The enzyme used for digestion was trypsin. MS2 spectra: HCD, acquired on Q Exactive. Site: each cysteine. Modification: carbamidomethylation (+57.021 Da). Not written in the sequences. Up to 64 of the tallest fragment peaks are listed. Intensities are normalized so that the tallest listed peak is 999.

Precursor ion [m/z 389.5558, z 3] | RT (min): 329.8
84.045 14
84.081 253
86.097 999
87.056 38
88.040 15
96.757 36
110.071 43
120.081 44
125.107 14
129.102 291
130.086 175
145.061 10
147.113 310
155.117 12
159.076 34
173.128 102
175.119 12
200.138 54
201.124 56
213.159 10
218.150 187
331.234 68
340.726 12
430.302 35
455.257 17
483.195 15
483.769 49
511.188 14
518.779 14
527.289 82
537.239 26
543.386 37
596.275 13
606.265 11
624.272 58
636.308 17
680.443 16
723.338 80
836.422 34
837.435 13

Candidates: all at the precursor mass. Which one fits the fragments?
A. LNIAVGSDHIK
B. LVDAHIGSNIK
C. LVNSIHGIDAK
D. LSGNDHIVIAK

Chosen: D (LSGNDHIVIAK). Compare the matched b and y ions: 2 for A, 3 for B, 4 for C and 13 for D.

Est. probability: 99%
Annotation: 147.11 is y(1)+, 218.15 is y(2)+, 331.23 is y(3)+, 430.30 is y(4)+, 543.39 is y(5)+, 680.44 is y(6)+, 340.73 is y(6)++, 455.26 is y(8)++, 483.77 is y(9)++, 527.29 is y(10)++, 201.12 is b(2)+, 624.27 is b(6)+, 836.42 is b(8)+, 129.10 is y(1)-H2O+, 130.09 is y(1)-NH3+, 200.14 is y(2)-H2O+, 518.78 is y(10)-NH3++, 606.27 is b(6)-H2O+, 173.13 is a(2)+, 596.28 is a(6)+, 145.06 is int SG, 213.16 is int IV, 84.08 is imm(K-NH3), 86.10 is imm(L/I), 87.06 is imm(N), 88.04 is imm(D), 110.07 is imm(H)